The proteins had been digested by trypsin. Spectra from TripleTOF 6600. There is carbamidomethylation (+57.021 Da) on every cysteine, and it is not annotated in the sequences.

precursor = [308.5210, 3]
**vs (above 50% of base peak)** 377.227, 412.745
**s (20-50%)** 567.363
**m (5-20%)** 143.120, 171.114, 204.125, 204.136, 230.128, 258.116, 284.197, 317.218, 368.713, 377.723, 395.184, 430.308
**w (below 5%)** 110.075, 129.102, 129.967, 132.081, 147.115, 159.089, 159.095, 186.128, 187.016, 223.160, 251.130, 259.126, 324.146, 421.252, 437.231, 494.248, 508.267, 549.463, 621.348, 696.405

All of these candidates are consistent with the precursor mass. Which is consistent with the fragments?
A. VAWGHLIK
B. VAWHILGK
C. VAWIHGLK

(B)

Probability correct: 99%
Assigned peaks: [(110.075, "immonium H"), (129.102, "y1-H2O"), (143.120, "a2"), (147.115, "y1"), (159.089, "immonium W"), (171.114, "b2"), (186.128, "y2-H2O"), (204.136, "y2"), (284.197, "int ILG"), (317.218, "y3"), (324.146, "int WH"), (368.713, "y6-NH3^2"), (377.227, "y6^2"), (377.723, "y6^2 13C"), (395.184, "int AWH"), (412.745, "y7^2"), (421.252, "int HILG"), (430.308, "y4"), (437.231, "int WHI"), (494.248, "b4"), (508.267, "int AWHI"), (567.363, "y5")]